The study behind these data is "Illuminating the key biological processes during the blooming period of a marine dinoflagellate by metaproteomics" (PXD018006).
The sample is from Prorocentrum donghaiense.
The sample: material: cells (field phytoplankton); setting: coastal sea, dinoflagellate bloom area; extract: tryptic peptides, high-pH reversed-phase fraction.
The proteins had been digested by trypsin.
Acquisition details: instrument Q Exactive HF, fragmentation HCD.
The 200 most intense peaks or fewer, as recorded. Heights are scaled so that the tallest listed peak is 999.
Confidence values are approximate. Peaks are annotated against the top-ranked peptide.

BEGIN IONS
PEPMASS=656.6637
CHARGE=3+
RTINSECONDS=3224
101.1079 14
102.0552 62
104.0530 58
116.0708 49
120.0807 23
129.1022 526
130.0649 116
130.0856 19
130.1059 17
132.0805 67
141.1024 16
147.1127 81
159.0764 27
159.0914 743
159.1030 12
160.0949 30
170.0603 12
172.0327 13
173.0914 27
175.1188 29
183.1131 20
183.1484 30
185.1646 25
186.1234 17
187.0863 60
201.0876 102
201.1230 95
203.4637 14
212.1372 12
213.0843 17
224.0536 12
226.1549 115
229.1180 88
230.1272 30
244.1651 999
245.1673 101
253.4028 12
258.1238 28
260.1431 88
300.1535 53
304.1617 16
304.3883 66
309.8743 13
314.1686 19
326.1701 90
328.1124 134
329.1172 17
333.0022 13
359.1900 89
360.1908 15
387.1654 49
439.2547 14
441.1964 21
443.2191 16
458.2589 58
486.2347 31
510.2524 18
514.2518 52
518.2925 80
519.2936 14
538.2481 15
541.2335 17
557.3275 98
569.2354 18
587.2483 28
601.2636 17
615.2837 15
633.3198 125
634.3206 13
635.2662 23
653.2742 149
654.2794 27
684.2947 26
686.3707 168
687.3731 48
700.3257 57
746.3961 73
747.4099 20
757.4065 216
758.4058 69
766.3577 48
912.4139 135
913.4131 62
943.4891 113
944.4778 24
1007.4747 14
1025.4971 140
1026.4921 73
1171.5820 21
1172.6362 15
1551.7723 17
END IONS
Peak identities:
- 147.1127: y1 +K
- 244.1651: y2 +P
- 359.1900: y3 +D
- 458.2589: y4 +V
- 557.3275: y5 +V
- 686.3707: y6 +E
- 757.4065: y7 +A
- 943.4891: y8 +W
- 1171.5820: y10 +DI
- 260.1431: b2 +MK
- 587.2483: b5 +PDD
- 684.2947: b6 +P
- 912.4139: b8 +ID
- 1025.4971: b9 +I
- 129.1022: y1-H2O
- 130.0856: y1-NH3
- 226.1549: y2-H2O
- 569.2354: b5-H2O
- 1007.4747: b9-H2O
- 173.0914: int AE-CO
- 201.0876: int AE
- 201.1230: int ID-CO
- 213.0843: int PD
- 229.1180: int ID
- 230.1272: int WA-CO
- 258.1238: int WA
- 300.1535: int AEV
- 314.1686: int VVD
- 326.1701: int DPI
- 328.1124: int PDD
- 387.1654: int WAE
- 439.2547: int PIDI
- 441.1964: int DDPI
- 486.2347: int DIWA
- 538.2481: int PDDPI
- 653.2742: int PDDPID
- 101.1079: immonium K
- 102.0552: immonium E
- 104.0530: immonium M
- 159.0914: immonium W
- 130.1059: y1-H2O+i
- 160.0949: immonium W+i
- 245.1673: y2+i
- 329.1172: int PDD+i
- 360.1908: y3+i
- 654.2794: int PDDPID+i
- 687.3731: y6+i
- 758.4058: y7+i
- 913.4131: b8+i
- 1026.4921: b9+i
Best match: MKPDDPIDIWAEVVDPK
Certainty: secure, 99%
Modifications: none
Formula: C89H138N20O28S
Monoisotopic mass: 1966.9710 Da
Precursor error: -0.9 ppm
Explained intensity: 80%
Bonds covered: 13 of 16
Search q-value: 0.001
Order not fixed by the main ion series: M1-K2, P3-D5